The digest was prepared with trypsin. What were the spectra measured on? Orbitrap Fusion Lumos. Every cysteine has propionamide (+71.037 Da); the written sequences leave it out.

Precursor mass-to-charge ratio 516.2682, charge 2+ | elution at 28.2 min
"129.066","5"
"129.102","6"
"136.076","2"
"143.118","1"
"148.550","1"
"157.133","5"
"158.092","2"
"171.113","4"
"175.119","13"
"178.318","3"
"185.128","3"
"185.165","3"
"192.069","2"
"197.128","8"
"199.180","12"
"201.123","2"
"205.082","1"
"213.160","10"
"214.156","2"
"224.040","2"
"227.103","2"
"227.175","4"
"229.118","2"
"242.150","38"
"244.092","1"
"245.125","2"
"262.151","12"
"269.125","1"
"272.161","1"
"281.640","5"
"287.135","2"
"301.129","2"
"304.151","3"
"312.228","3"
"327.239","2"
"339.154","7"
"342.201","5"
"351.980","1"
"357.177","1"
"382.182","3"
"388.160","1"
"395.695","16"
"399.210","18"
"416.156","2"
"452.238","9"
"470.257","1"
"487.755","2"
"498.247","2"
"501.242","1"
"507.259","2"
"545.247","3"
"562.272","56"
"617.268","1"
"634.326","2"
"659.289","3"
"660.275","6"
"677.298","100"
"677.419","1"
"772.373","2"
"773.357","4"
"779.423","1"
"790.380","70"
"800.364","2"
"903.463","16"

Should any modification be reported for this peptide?
No, none to report.

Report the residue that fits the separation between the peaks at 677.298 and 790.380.
The gap equals 113.082 and corresponds to leucine or isoleucine (L/I), which has a residue mass of 113.084.

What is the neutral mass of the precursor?
1030.522 Da, found by subtracting 1.00728 from the m/z and multiplying the difference by 2.

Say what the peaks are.
677.298 y5
790.380 y6
562.272 y4
242.150 b3
399.210 y3
395.695 y6++
903.463 y7
175.119 y1
262.151 y2
199.180 int. LL-CO
452.238 y7++
339.154 y5++
660.275 y5-NH3
129.066 b2
342.201 int. LLD
157.133 int. AL-CO
281.640 y4++
773.357 y6-NH3
227.175 int. LL
545.247 y4-NH3
185.128 int. AL
382.182 y3-NH3
659.289 y5-H2O
416.156 int. DYH
201.123 int. LD-CO
301.129 int. YH
487.755 y8++
229.118 int. LD
772.373 y6-H2O
136.076 imm Y
158.092 y1-NH3
245.125 y2-NH3
214.156 a3
507.259 p-H2O++
470.257 b5
388.160 int. YHS

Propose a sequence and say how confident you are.
  GALLDYHSR - near certain, 99%

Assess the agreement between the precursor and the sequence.
From the calculated m/z, 516.2671, an error of +2.2 ppm follows.